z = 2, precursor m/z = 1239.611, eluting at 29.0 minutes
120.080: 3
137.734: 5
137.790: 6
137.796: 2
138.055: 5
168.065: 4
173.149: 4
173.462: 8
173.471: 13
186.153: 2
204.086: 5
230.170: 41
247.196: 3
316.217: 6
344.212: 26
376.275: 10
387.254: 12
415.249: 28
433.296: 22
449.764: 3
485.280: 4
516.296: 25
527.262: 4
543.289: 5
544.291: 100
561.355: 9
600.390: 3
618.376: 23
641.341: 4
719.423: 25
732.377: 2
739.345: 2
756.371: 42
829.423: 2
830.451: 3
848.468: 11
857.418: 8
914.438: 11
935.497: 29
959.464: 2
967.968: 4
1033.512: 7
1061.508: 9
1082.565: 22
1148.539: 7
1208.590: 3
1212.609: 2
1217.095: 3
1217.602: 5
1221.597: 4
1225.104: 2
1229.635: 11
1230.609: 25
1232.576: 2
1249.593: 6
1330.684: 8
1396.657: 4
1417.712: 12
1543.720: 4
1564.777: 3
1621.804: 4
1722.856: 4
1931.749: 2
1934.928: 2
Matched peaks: y1 +K[TMT6plex] (376.275), y2 +G (433.296), y3 +Q (561.355), y4 +G (618.376), y5 +T (719.423), y6 +E (848.468), y7 +S (935.497), y8 +F (1082.565), y9 +F (1229.635), y10 +T (1330.684), y11 +S (1417.712), y12 +F (1564.777), y13 +G (1621.804), y14 +T (1722.856), y16 +PD (1934.928), y16(2+) (967.968), b1 +[TMT6plex]-N (344.212), b2 +A (415.249), b3 +E (544.291), b4 +P (641.341), b5 +D (756.371), b6 +T (857.418), b7 +G (914.438), b8 +F (1061.508), b9 +S (1148.539), b10 +T (1249.593), b11 +F (1396.657), b12 +F (1543.720), y6-H2O (830.451), y9-NH3 (1212.609), y16-NH3(2+) (959.464), b3-NH3 (527.262), b5-NH3 (739.345), a1 (316.217), a2 (387.254), a3 (516.296), a6 (829.423), a8 (1033.512), a10 (1221.597), precursor-H2O(2+) (1230.609), imm F (120.080), tag ion (230.170)
Rank 1: [TMT6plex]-NAEPDTGFSTFFSETGQGK[TMT6plex]
Match confidence: confident, 99%
PTMs: a TMT 6/10/11-plex tag on the N-terminus and a TMT 6/10/11-plex tag on K19; Elemental formula: C104[13C]8H166N24[15N]2O37; Share of listed intensity explained: 87%; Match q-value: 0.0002; Precursor neutral mass: 2477.207 Da; Residues the ladder does not order: none

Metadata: Organism: Thermochaetoides thermophila. Sample details: strain: CGMCC 3.17990; material: mycelium; medium: CCM medium; time: 3 days growth; temperature: 30, 50 and 55 °C mixed in one TMT set; fraction: 14. Digested with trypsin. Instrument = Q Exactive Plus; fragmentation = HCD.